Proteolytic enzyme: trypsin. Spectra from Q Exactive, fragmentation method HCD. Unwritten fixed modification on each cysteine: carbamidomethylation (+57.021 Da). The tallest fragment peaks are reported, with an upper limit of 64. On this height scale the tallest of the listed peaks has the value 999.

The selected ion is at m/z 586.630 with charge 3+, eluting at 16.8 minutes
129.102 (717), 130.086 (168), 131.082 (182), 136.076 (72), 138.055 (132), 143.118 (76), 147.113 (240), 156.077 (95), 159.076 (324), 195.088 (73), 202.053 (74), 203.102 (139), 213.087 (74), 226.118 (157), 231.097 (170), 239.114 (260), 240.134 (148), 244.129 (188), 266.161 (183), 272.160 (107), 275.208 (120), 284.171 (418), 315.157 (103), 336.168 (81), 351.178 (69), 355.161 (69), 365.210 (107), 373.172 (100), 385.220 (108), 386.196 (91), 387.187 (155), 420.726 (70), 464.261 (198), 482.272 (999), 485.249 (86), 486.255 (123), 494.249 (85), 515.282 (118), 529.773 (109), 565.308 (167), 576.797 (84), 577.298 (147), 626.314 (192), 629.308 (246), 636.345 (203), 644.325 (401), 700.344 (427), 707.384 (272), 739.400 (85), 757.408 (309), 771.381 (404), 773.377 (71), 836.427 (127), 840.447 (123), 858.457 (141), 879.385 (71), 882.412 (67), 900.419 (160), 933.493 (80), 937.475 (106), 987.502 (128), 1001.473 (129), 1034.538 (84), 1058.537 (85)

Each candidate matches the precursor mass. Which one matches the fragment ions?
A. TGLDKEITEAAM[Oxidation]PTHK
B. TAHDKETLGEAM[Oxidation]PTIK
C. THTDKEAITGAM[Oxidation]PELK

Option A, TGLDKEITEAAM[Oxidation]PTHK. The matched b and y ions number 22 for A, 1 for B and 2 for C.

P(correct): 0.99
Fragment ions: 147.113 -> y1; 284.171 -> y2; 385.220 -> y3; 482.272 -> y4; 629.308 -> y5; 315.157 -> y5 2+; 700.344 -> y6; 771.381 -> y7; 386.196 -> y7 2+; 900.419 -> y8; 1001.473 -> y9; 159.076 -> b2; 272.160 -> b3; 387.187 -> b4; 515.282 -> b5; 644.325 -> b6; 757.408 -> b7; 858.457 -> b8; 987.502 -> b9; 494.249 -> b9 2+; 1058.537 -> b10; 529.773 -> b10 2+; 129.102 -> y1-H2O; 130.086 -> y1-NH3; 266.161 -> y2-H2O; 464.261 -> y4-H2O; 565.308 -> y5-CH4SO; 636.345 -> y6-CH4SO; 707.384 -> y7-CH4SO; 836.427 -> y8-CH4SO; 882.412 -> y8-H2O; 937.475 -> y9-CH4SO; 626.314 -> b6-H2O; 739.400 -> b7-H2O; 840.447 -> b8-H2O; 420.726 -> b8-H2O 2+; 485.249 -> b9-H2O 2+; 131.082 -> a2; 203.102 -> internal TE-CO; 213.087 -> internal TE-H2O; 231.097 -> internal TE; 239.114 -> internal TH; 244.129 -> internal DK; 336.168 -> internal PTH; 355.161 -> internal DKE-H2O; 373.172 -> internal DKE; 486.255 -> internal LDKE